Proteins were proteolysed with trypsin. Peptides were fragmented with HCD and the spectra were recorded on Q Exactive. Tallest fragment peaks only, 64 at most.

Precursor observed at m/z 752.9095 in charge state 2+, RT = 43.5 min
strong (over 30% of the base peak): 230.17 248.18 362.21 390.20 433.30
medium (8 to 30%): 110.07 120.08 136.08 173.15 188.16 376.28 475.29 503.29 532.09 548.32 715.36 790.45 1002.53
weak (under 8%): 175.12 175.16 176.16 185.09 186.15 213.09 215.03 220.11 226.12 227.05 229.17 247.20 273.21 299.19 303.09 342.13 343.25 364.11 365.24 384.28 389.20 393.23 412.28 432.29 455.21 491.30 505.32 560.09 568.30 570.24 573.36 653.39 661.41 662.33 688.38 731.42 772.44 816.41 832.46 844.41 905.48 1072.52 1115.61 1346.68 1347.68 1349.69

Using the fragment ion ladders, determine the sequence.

The precursor ion at m/z 752.9095 carries charge 2+, so its neutral mass is 1503.804 Da.

Stepping through the y ions from the C-terminus, beginning from water plus a proton (19.018):
y1 376.28: +357.26 = K(+229.16)
y2 433.30: +57.02 = G
y3 548.32: +115.02 = D
y4 661.41: +113.09 = L/I
y5 790.45: +129.04 = E
y6 905.48: +115.03 = D
y7 1002.53: +97.05 = P
y8 1115.61: +113.08 = L/I
Last y ion to MH+: 389.20 = C(+57.02) with the terminal +229.16

b ions: N-terminus first, starting mass one proton (1.007):
b1 390.20: +389.19 = C(+57.02) with the terminal +229.16
b2 503.29: +113.09 = L/I
b4 715.36: +212.07 = a gap that fits D + P (order open)
b5 844.41: +129.05 = E
b7 1072.52: +228.11 = a gap that fits D + L/I, or E + V, or M + P (order open)
What remains between the final b ion and the whole peptide (MH+, less water)? 414.28 = a gap that fits G + K(+229.16) (order open)

The peptide comes out as [TMT6plex]-C[Carbamidomethyl]IPDELDGK[TMT6plex], calculated mass 1503.801 Da. The mass differences alone cannot distinguish L from I.

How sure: 0.99
Assigned peaks: whole tag = 230.17, b1+ = 390.20, y2+ = 433.30, a1+ = 362.21, y1+ = 376.28, a2+ = 475.29, y7+ = 1002.53, b2+ = 503.29, b4+ = 715.36, y3+ = 548.32, y5+ = 790.45, internal-PDE = 342.13, b5+ = 844.41, b7+ = 1072.52, internal-PD = 213.09, y4+ = 661.41, internal-PDELD = 570.24, y6+ = 905.48, internal-IPDE = 455.21, y5-H2O+ = 772.44, a5+ = 816.41, internal-PD-CO = 185.09, y8+ = 1115.61